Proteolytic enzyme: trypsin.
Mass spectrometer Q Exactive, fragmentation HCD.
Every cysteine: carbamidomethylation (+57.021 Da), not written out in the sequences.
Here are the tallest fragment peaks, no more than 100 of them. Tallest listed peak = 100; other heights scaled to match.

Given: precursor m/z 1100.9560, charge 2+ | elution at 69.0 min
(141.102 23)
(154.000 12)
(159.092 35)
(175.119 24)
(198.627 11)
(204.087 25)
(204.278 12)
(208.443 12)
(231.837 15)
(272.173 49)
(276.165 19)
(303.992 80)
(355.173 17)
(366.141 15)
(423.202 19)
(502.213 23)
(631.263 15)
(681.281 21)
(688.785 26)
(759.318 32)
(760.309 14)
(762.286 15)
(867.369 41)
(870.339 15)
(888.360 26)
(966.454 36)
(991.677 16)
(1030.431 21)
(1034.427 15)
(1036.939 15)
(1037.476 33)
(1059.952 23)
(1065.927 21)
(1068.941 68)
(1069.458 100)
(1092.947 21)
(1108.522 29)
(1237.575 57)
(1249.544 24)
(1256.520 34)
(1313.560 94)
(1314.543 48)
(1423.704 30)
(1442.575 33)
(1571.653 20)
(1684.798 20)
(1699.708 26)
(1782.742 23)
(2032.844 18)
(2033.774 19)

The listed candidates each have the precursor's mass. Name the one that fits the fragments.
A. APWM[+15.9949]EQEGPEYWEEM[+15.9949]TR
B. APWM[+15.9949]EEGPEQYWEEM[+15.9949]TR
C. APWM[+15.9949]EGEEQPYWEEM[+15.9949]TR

A, that is, APWM[+15.9949]EQEGPEYWEEM[+15.9949]TR. The matched b and y ions number 16 for A, 12 for B and 11 for C.

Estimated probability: 99%
Annotated peaks: {"175.119": "y1", "276.165": "y2", "423.202": "y3", "681.281": "y5", "867.369": "y6", "1030.431": "y7", "1256.520": "y9", "1313.560": "y10", "1442.575": "y11", "1699.708": "y13", "2032.844": "y15", "355.173": "b3", "502.213": "b4", "631.263": "b5", "759.318": "b6", "888.360": "b7", "1249.544": "y10-CH4SO", "1782.742": "y14-CH4SO", "870.339": "b7-H2O", "141.102": "a2", "159.092": "Imm-W"}